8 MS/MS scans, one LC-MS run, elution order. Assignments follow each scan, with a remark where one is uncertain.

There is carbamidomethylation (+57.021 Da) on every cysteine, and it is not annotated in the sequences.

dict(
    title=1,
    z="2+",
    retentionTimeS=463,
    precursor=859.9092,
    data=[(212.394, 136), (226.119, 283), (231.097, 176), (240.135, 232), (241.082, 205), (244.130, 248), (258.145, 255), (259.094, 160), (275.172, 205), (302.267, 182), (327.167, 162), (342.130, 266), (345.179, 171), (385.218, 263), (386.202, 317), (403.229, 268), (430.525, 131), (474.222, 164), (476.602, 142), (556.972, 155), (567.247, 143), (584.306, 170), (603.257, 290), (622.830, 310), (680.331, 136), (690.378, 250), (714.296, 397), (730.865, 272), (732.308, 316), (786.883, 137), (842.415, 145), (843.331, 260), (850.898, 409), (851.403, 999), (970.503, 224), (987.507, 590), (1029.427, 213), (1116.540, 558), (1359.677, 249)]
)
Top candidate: EETDKEEPASK(+72.02)QQK 90%
Mods: lactylation on K11 | Explained intensity: 85%
Explained peaks:
231.097	a2
241.082	b2-H2O
244.130	int(DK)
258.145	y2-NH3
259.094	b2
275.172	y2
327.167	int(TDK-H2O)
342.130	b3-H2O
345.179	int(TDK)
385.218	y3-H2O
386.202	y3-NH3
403.229	y3
474.222	int(ETDK)
584.306	int(PASK(+72.02)Q)
603.257	b5
622.830	y10 2+
680.331	y11 2+
690.378	y5
714.296	b6-H2O
730.865	y12 2+
732.308	b6
786.883	y13-NH3 2+
843.331	b7-H2O
850.898	p-H2O 2+
851.403	p-NH3 2+
970.503	y8-NH3
987.507	y8
1029.427	b9
1116.540	y9
1359.677	y11

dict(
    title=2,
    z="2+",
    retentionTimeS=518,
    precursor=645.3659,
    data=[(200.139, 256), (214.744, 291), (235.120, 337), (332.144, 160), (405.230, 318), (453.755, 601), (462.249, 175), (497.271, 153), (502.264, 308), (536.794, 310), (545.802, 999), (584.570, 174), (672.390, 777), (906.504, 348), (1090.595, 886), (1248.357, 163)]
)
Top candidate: AKPSPHPIKDK(+72.02) 45% or AKPSPHPIK(+72.02)DK 40% or another sequence or form 15%
The fragments leave the site open.
Explained peaks under the best match:
200.139	b2
235.120	int(PH)
405.230	y6 2+
453.755	y7 2+
462.249	y3
497.271	y8 2+
536.794	y9-H2O 2+
545.802	y9 2+
672.390	y5
906.504	y7
1090.595	y9

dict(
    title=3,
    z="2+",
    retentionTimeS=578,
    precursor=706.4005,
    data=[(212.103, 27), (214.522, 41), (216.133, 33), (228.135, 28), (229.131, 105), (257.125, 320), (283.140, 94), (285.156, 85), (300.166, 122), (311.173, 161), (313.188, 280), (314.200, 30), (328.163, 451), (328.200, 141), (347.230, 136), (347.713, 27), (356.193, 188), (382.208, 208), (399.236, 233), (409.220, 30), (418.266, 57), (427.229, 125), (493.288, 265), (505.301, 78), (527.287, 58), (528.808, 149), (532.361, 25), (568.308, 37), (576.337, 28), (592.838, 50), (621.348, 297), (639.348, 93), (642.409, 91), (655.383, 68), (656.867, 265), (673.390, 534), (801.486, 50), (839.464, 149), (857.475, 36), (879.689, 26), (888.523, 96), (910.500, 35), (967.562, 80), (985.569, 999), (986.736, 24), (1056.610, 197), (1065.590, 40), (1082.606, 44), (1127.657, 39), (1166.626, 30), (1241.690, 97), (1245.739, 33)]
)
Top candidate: VAGGAAPSKPASAK(+72.02)K 90%
Mods: lactylation on K14 | Explained intensity: 72%
Explained peaks:
216.133	int(SK)
228.135	b3
257.125	int(AGGA)
285.156	b4
313.188	int(PSK)
328.200	a5
347.230	y2
356.193	b5
399.236	a6
409.220	b6-H2O
418.266	y3
427.229	b6
493.288	y9 2+
505.301	y4
527.287	int(PASAK(+72.02))
528.808	y10 2+
568.308	int(PSKPAS)
576.337	y5
592.838	y12 2+
621.348	y13 2+
655.383	y6-H2O
656.867	y14 2+
673.390	y6
801.486	y7
888.523	y8
967.562	y9-H2O
985.569	y9
1056.610	y10
1241.690	y13

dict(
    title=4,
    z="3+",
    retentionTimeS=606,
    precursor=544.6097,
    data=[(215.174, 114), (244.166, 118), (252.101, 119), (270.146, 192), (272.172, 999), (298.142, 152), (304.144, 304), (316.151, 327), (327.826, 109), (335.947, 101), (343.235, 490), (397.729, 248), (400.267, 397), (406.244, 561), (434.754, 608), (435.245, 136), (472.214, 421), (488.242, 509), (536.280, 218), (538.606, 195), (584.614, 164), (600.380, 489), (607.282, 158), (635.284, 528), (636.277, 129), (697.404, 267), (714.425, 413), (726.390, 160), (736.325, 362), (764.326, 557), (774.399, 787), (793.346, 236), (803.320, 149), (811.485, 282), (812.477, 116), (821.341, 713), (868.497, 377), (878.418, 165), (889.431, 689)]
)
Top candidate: GREEYEGPNK(+72.02)KPR 80% or GREEYEGPNKK(+72.02)PR 10%
The fragments leave the site open.
Explained peaks under the best match:
272.172	y2
397.729	y6-NH3 2+
400.267	y3
406.244	y6 2+
434.754	y7 2+
472.214	b4
538.606	p-H2O 3+
600.380	y4
607.282	a5
635.284	b5
697.404	y5-NH3
714.425	y5
736.325	a6
764.326	b6
793.346	a7
803.320	b7-H2O
811.485	y6
821.341	b7
868.497	y7

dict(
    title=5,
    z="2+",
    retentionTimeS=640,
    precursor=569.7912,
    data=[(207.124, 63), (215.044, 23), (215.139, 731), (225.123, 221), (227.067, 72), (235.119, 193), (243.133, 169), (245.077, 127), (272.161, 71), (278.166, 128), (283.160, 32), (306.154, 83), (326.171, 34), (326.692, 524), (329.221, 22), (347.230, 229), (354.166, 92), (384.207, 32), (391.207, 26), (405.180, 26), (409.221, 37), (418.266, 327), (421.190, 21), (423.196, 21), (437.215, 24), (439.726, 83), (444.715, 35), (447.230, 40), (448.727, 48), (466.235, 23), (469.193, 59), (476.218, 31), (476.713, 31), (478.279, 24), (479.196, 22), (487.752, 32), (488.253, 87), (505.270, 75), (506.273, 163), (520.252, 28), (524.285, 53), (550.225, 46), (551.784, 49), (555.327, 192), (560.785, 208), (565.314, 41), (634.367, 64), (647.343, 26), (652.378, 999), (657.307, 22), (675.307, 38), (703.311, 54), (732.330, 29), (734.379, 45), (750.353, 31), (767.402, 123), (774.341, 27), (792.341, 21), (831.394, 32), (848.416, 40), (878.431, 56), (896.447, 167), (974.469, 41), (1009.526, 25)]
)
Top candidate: ELEDPHAK(+72.02)K 85% or another sequence or form 15%
Mods: lactylation on K8 | Explained intensity: 83%
Explained peaks:
207.124	int(PH-CO)
215.139	a2
225.123	b2-H2O
227.067	int(ED-H2O)
235.119	int(PH)
243.133	b2
245.077	int(ED)
272.161	int(AK(+72.02))
278.166	y4 2+
306.154	int(PHA)
326.692	y5 2+
329.221	y2-H2O
347.230	y2
354.166	b3-H2O
384.207	y6 2+
409.221	int(HAK(+72.02))
418.266	y3
439.726	y7-H2O 2+
448.727	y7 2+
469.193	b4-H2O
505.270	y8 2+
506.273	int(PHAK(+72.02))
555.327	y4
560.785	p-H2O 2+
652.378	y5
703.311	b6-H2O
767.402	y6
774.341	b7-H2O
878.431	y7-H2O
896.447	y7
1009.526	y8

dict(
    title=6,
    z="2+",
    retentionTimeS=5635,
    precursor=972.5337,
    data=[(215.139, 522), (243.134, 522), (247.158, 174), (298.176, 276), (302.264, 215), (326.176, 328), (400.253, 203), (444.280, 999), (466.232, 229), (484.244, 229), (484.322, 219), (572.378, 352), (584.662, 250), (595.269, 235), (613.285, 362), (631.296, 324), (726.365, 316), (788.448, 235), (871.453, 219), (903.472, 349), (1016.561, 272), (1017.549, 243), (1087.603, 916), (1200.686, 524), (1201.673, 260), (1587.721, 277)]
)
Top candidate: ETLESALIALDSEKPK(+72.02)K 85% or another sequence or form 15%
Mods: lactylation on K16 | Explained intensity: 70%
Explained peaks:
215.139	int(TL)
243.134	int(LE)
298.176	int(PK(+72.02))
326.176	b3-H2O
444.280	y3
572.378	y4
613.285	b6-H2O
631.296	b6
726.365	b7-H2O
788.448	y6
903.472	y7
1016.561	y8
1087.603	y9
1200.686	y10

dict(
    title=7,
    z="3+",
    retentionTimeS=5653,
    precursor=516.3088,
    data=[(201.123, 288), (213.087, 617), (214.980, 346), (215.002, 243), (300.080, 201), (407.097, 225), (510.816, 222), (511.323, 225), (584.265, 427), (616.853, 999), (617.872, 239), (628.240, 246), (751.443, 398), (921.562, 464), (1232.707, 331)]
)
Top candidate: ISIPDVGLHLK(+72.02)GPK isolated at M+1 35% or another sequence or form 65%
Explained peaks:
201.123	b2
213.087	int(PD)
510.816	y9 2+
616.853	y11 2+
751.443	y6
921.562	y8
1232.707	y11

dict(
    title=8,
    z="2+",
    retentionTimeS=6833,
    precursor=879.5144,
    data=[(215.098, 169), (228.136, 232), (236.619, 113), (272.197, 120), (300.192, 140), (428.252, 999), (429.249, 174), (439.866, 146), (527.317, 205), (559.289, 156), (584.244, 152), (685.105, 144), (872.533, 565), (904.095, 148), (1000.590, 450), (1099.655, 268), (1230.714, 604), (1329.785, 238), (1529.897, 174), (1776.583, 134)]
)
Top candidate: VQK(+72.02)VMVQPINLIFR isolated at M+1 40% or another sequence or form 60%
Explained peaks:
228.136	b2
272.197	int(K(+72.02)V-CO)
300.192	int(K(+72.02)V)
428.252	b3
527.317	b4
559.289	int(QK(+72.02)VM)
872.533	y7
1000.590	y8
1099.655	y9
1230.714	y10
1329.785	y11
1529.897	y12

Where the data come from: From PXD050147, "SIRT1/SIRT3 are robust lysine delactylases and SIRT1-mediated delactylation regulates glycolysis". Sampled organism(s): Homo sapiens. The study asks whether the sirtuins SIRT1 and SIRT3 remove lysine lactylation (Kla) and which proteins they target. Proteins from wild-type, SIRT1 knockout and SIRT3 knockout HepG2 cells were digested, and lactylated or acetylated peptides were enriched with pan-specific antibodies and quantified. Experimental condition: strain: HepG2; material: cells; health: hepatoblastoma; genotype: wild type; extract: lysine lactylation peptide enrichment (pan anti-Kla). Proteins were proteolysed with trypsin. Fragmentation was carried out by HCD, with Q Exactive HF as the instrument.